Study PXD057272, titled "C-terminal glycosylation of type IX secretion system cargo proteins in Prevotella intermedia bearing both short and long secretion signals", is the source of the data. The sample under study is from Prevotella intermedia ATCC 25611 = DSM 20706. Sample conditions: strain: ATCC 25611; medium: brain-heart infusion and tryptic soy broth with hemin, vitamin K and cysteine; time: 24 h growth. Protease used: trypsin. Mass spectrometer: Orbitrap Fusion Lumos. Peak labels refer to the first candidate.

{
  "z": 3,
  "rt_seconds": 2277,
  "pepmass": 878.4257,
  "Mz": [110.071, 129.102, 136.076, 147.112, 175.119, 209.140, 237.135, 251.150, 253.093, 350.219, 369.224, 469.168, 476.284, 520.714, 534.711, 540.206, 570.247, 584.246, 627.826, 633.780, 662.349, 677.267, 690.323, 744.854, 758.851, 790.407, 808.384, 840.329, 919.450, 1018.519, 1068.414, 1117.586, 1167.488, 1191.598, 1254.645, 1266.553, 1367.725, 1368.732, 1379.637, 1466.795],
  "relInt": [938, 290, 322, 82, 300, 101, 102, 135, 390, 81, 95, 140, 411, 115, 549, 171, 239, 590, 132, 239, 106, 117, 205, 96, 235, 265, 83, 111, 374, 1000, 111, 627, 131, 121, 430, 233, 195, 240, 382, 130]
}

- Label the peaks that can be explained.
  y1 175.119
y4 476.284
y6 662.349
y7 790.407
y8 919.450
y9 1018.519
y10 1117.586
y11 1254.645
y11^2 627.826
y12 1367.725
y13 1466.795
b2 253.093
b4 469.168
b5 540.206
b6 677.267
b7 840.329
b9 1068.414
b9^2 534.711
b10 1167.488
b10^2 584.246
b11 1266.553
b11^2 633.780
b12 1379.637
b12^2 690.323
b13^2 758.851
b14^2 808.384
int. HV-CO 209.140
int. HV 237.135
int. LH 251.150
int. VLH 350.219
immonium H 110.071
immonium Y 136.076
y12 iso1 1368.732

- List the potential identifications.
  HDTDAHYNNVVLHVVEQADTTVR
Confidence: high